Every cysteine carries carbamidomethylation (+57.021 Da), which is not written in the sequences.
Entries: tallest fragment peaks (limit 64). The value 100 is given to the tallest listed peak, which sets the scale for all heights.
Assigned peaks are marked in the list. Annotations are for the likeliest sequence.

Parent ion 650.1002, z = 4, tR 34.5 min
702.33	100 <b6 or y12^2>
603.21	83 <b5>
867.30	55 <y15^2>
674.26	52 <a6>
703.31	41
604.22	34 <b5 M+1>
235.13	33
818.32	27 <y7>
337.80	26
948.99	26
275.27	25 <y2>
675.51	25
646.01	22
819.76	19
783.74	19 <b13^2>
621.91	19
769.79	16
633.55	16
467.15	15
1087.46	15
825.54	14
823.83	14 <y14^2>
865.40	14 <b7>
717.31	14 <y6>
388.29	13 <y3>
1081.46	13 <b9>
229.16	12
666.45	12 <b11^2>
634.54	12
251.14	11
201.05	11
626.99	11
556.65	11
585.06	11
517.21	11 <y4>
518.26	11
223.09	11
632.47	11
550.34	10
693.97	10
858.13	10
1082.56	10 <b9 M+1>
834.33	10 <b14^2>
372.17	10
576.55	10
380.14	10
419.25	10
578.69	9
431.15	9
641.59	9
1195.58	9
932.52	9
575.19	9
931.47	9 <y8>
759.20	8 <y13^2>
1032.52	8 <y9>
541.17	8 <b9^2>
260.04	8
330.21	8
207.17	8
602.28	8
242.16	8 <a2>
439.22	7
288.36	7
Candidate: IREFGVYSELHPHTLTAEEIKK [99%]
PTMs: none; Theoretical neutral mass: 2596.3649 Da; Intensity explained: 49%; Backbone bonds with an ion: 12 of 21; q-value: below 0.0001; Species: Bacillus subtilis; Precursor neutral mass: 2596.372 Da

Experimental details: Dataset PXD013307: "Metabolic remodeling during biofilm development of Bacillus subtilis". Taxonomy: Bacillus subtilis subsp. subtilis NCIB 3610 = ATCC 6051 = DSM 10. Protease used: trypsin. Fragmentation | HCD. Fragment masses are of low resolution, good to about 0.5 m/z.